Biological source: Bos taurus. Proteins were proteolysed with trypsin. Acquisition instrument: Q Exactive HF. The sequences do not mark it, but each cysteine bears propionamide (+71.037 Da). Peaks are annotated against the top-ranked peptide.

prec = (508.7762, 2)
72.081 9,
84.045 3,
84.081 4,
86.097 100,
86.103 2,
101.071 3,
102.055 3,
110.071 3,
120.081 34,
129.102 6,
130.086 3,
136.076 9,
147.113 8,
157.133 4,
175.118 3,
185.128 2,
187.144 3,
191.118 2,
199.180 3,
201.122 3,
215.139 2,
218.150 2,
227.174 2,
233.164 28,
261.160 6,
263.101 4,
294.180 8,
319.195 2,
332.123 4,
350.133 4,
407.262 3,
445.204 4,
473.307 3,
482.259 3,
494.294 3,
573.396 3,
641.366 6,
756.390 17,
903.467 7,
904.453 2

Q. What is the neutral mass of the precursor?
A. The expression (m/z − 1.00728) × 2 evaluates to 1015.538 Da.

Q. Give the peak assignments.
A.
y1+ +K: 147.11
y2+ +F: 294.18
y3+ +L: 407.26
y4+ +S: 494.29
y5+ +F: 641.37
y6+ +D: 756.39
y7+ +F: 903.47
b2+ +LF: 261.16
y1-H2O+: 129.10
y1-NH3+: 130.09
a2+: 233.16
int SL: 201.12
int FD: 263.10
int DFS-H2O: 332.12
int DFS: 350.13
K-NH3 immonium: 84.08
L/I immonium: 86.10
F immonium: 120.08

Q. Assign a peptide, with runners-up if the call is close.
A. LFDFSLFK
Conf.: 0.99

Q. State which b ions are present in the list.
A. b2.

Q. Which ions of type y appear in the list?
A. y1, y2, y3, y4, y5, y6 and y7.

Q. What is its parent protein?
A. SLC16A4 protein (SLC16A4, A7E343), residues 292 to 299.